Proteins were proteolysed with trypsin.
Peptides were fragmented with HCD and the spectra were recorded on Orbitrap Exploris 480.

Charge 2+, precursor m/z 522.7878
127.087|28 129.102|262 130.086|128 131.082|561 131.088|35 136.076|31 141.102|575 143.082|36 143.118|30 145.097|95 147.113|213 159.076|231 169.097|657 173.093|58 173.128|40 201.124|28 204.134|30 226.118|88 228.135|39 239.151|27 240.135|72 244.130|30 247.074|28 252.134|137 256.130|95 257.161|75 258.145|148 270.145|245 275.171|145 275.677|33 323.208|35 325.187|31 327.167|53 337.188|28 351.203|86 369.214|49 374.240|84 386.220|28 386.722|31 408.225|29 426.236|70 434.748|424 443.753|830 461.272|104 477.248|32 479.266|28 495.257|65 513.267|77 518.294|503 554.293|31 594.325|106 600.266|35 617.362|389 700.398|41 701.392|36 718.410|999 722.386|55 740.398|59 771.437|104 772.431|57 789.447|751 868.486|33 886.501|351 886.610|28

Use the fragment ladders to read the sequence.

For precursor m/z 522.7878 and charge 2+: neutral mass 1043.561 Da.

y series, read from the C-terminus, starting from water plus a proton (19.018):
y1 147.113: +128.095 = K
y2 275.171: +128.058 = Q
y3 374.240: +99.069 = V
y4 461.272: +87.032 = S
y5 518.294: +57.022 = G
y6 617.362: +99.068 = V
y7 718.410: +101.048 = T
y8 789.447: +71.037 = A
y9 886.501: +97.054 = P
Going from the last y ion to the whole peptide (MH+): 158.07 = tentatively A + S, or G + T, order unknown

Take a proton (1.007) as the start and read the b series from the N-terminus:
b2 159.076: +158.069 = tentatively A + S, or G + T, order unknown
b3 256.130: +97.054 = P
b4 327.167: +71.037 = A

Putting the steps together: {158.069}PATVGSVQK. This is not a full sequence.

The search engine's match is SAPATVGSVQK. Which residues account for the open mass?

SA weighs 158.069, for the gap of 158.069.
Its calculated mass is 1043.561 Da, and the precursor gives 1043.561.

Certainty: 0.99
Assignments: 129.10 (y1-H2O); 130.09 (y1-NH3); 131.08 (a2); 141.10 (AP-CO internal); 145.10 (AT-CO internal); 147.11 (y1); 159.08 (b2); 169.10 (AP internal); 173.09 (AT internal); 173.13 (TV-CO internal); 201.12 (TV internal); 226.12 (VGS-H2O internal); 228.14 (a3); 240.14 (APA internal); 244.13 (VGS internal); 252.13 (PAT-H2O internal); 256.13 (b3); 257.16 (y2-H2O); 258.15 (y2-NH3); 270.15 (PAT internal); 275.17 (y2); 327.17 (b4); 369.21 (PATV internal); 374.24 (y3); 386.22 (y8-H2O²⁺); 426.24 (PATVG internal); 434.75 (y9-H2O²⁺); 443.75 (y9²⁺); 461.27 (y4); 513.27 (PATVGS internal); 518.29 (y5); 617.36 (y6); 700.40 (y7-H2O); 718.41 (y7); 771.44 (y8-H2O); 789.45 (y8); 868.49 (y9-H2O); 886.50 (y9)